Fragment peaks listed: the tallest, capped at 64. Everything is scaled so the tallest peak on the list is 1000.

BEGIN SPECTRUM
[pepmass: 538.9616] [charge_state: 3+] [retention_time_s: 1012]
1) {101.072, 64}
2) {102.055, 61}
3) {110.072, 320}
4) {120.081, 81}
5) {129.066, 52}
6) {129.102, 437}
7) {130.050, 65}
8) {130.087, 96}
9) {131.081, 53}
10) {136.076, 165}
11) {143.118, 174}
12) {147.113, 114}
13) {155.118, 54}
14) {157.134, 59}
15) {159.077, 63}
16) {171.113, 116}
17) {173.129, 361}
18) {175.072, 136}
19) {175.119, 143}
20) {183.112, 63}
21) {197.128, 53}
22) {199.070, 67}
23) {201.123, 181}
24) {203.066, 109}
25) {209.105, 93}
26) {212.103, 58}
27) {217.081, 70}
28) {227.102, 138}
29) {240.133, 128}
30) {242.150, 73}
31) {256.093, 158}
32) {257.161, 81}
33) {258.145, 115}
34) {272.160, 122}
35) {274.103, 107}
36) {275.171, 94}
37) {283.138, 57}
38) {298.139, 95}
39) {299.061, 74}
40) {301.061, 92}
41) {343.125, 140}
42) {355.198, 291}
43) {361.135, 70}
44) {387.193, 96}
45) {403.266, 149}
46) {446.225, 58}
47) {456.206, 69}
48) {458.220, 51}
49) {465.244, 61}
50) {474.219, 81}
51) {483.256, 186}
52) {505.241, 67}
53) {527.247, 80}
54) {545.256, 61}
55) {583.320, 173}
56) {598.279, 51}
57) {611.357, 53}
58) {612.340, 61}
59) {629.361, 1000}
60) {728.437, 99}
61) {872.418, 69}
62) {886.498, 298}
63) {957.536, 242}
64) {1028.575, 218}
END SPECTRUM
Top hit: ISDTGLAAGTVPEKQK, near certain
Modifications: none
Chemical formula: C69H119N19O25
Precursor error: +0.3 ppm
Intensity explained: 72%
Cleavages seen: 9 of 15
Species: Homo sapiens
Measured neutral mass: 1613.863 Da
Residues whose order the peaks leave open: I1-S2, D3-G5, G9-V11, P12-E13
Peak identities: 629.36 is y5, 129.10 is y1-18, 173.13 is a2, 886.50 is y8, 355.20 is int. PEK, 957.54 is y9, 1028.58 is y10, 483.26 is int. PEKQ, 201.12 is b2, 143.12 is int. GL-28, 256.09 is int. DTG-18, 403.27 is y3, 227.10 is int. PE, 175.07 is int. SD-28, 272.16 is int. TGL, 171.11 is int. GL, 258.15 is y2-17, 147.11 is y1, 203.07 is int. SD, 274.10 is int. DTG, 130.09 is y1-17, 298.14 is b3-18, 275.17 is y2, 257.16 is y2-18, 474.22 is b5, 242.15 is int. GLA, 217.08 is int. DT, 361.14 is int. SDTG, 456.21 is b5-18, 199.07 is int. DT-18, 101.07 is imm(Q), 159.08 is int. TG, 183.11 is b2-18, 102.06 is imm(E), 612.34 is y5-17, 446.23 is a5, 131.08 is int. TG-28, 611.36 is y5-18, 197.13 is int. VP, 129.07 is int. AG

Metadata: Organism: Homo sapiens. Experimental condition: strain: ZR-75-1; material: cultured breast cancer cells; health: breast carcinoma cell line; method: label-free LC-MS/MS, Q Exactive. Digestion protease: trypsin. Ions fragmented via HCD.